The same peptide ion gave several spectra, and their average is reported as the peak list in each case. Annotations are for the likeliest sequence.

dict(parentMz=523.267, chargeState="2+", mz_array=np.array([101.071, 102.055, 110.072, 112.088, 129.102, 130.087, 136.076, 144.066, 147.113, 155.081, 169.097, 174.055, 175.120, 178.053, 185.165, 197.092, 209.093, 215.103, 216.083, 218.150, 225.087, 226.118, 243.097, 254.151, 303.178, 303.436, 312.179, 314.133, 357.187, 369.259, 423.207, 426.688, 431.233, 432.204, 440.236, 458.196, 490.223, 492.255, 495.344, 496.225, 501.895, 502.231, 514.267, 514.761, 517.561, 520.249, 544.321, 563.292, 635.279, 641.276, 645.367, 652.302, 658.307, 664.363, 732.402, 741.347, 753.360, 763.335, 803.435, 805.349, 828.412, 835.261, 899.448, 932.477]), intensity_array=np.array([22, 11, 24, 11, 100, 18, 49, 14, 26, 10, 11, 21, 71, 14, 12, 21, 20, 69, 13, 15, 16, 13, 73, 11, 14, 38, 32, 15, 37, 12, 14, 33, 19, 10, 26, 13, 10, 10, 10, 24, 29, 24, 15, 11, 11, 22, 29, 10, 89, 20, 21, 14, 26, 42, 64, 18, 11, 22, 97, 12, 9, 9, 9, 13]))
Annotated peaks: immonium Q 101.071, immonium E 102.055, immonium R-17 112.088, y1 175.120, a2 215.103, b2-18 225.087, b2 243.097, y2 303.178, b3 314.133, y3 431.233, prec-18^2+ 514.267, prec-17^2+ 514.761, y4 544.321, y5 645.367, y6 732.402, y7 803.435, y8 932.477
Proposed peptide: [Acetyl]-AEASTLQQR
Probability correct: 99%
Other possibilities: -
PTMs: acetylation on the N-terminus | Molecular formula: C42H72N14O17 | Calculated monoisotopic mass: 1044.5200 Da | Intensity explained: 35% | Bond coverage: 8 of 8 | Protein: Endolytic peptidoglycan transglycosylase RlpA (rlpA, P10100) | Location: 339-347 | Taxon: Escherichia coli

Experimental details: Species sampled: Escherichia coli. The technique used to fragment the peptides was HCD.